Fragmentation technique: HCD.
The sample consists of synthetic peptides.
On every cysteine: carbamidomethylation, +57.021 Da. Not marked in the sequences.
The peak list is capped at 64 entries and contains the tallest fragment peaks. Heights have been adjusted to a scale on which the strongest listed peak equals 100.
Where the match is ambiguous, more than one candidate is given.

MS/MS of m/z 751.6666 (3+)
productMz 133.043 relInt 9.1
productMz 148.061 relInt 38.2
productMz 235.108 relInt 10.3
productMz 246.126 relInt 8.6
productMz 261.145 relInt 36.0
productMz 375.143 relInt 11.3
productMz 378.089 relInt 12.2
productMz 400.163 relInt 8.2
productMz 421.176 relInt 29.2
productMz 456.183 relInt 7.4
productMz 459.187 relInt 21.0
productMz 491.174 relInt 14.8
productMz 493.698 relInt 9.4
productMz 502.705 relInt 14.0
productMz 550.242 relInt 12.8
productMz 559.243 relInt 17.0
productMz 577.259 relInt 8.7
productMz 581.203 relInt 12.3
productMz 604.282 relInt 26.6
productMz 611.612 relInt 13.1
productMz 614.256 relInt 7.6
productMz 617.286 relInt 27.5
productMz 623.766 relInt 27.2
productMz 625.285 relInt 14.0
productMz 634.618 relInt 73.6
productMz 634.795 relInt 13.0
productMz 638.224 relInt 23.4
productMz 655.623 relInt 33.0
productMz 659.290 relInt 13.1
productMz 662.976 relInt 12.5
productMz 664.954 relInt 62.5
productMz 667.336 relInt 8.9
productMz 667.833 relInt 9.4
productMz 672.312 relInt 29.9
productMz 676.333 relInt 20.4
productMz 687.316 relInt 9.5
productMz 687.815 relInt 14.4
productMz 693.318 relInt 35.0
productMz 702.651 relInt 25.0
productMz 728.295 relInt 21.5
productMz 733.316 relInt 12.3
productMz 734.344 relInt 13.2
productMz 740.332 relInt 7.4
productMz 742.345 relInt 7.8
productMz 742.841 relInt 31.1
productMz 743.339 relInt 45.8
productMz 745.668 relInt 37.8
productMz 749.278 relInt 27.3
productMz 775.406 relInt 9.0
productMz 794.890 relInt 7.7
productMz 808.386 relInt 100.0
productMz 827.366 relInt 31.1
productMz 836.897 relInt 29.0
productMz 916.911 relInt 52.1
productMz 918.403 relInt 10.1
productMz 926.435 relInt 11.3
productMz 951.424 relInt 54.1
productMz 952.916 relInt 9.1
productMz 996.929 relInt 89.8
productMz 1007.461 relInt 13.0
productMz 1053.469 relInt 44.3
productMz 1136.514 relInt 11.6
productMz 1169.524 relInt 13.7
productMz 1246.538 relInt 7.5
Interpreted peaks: y1 = 148.061, y2 = 261.145, y3 = 421.176, y4 = 581.203, y5 = 638.224, y8 = 1007.461, y9 = 1136.514, b6 = 749.278, b6^2 = 375.143, b8^2 = 459.187, b9^2 = 502.705, b10^2 = 559.243, b11 = 1246.538, b11^2 = 623.766, b12^2 = 687.815, b14^2 = 808.386, b15^2 = 836.897, b16^2 = 916.911, b17^2 = 996.929, b18^2 = 1053.469, b9-18^2 = 493.698, b10-18^2 = 550.242, b13-18^2 = 742.841, p-18^3 = 745.668, internal-GCC = 378.089, internal-LGCC = 491.174, immonium C(cam) = 133.043, b13-18^2+i = 743.339
Best candidate: GHCHQEPASLEKQLGCCIE (99%)
Molecular formula: C91H145N29O32S3
Monoisotopic mass: 2251.9773 Da
Explained intensity: 54%